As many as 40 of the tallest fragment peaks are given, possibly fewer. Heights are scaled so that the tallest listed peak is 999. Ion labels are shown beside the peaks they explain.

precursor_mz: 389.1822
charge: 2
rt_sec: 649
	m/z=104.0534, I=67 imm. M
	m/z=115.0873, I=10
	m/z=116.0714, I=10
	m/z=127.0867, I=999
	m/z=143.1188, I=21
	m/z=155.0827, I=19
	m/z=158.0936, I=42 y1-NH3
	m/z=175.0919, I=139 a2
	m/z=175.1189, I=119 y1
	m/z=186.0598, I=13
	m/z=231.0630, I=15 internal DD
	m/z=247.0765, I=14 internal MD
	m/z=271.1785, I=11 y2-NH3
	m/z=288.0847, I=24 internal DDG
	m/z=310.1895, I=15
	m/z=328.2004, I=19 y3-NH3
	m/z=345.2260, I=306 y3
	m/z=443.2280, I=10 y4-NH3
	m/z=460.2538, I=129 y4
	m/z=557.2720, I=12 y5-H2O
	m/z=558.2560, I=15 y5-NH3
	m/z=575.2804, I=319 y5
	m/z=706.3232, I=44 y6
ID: AMDDGLR
Match confidence: 99%
Next best: none
PTMs: none | Share of listed intensity explained: 54% | Backbone bonds with an ion: 5 of 6 | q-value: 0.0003

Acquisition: The proteins had been digested by trypsin. Note that fragmentation was by HCD.